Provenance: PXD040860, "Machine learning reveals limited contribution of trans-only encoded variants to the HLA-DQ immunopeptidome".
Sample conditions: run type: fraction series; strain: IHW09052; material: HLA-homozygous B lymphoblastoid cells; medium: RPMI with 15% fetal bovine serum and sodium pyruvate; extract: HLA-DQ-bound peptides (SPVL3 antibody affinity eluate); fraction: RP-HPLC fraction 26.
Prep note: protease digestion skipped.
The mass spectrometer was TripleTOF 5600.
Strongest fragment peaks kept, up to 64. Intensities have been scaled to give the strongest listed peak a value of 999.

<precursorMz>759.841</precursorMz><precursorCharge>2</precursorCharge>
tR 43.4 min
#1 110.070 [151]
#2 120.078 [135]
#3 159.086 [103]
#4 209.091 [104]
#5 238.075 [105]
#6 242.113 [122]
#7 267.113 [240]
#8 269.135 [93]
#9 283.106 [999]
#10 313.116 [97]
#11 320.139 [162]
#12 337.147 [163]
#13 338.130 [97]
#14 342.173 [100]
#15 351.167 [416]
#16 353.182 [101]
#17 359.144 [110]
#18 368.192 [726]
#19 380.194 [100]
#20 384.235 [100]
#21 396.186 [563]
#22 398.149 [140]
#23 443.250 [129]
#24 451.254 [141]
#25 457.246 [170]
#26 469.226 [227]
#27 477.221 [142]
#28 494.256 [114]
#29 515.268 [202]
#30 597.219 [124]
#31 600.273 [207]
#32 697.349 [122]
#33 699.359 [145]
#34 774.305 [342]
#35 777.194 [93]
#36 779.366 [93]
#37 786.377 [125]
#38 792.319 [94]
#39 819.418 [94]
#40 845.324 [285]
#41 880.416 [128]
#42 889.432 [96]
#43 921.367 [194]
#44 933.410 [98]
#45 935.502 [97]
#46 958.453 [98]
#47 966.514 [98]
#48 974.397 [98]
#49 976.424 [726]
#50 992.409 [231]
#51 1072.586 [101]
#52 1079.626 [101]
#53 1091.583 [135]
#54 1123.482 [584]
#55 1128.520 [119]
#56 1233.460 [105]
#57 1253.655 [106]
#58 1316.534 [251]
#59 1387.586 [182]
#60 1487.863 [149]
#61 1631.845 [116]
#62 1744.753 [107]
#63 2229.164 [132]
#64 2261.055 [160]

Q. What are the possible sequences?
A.
1. [Gln->pyro-Glu]-QGNIFSCSVMHEAL	0.99

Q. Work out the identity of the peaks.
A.
ion	m/z
y4	469.226
y5 +M	600.273
y6 +V	699.359
y7 +S	786.377
y9 +SC	976.424
y10 +F	1123.482
b3 +[Gln->pyro-Glu]-QGN	283.106
b4 +I	396.186
b12	1316.534
b13 +A	1387.586
a4	368.192
internal-MHE	398.149
imm H	110.070
imm F	120.078

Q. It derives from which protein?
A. Immunoglobulin heavy constant gamma 3 (IGHG3, P01860), residues 349 to 362.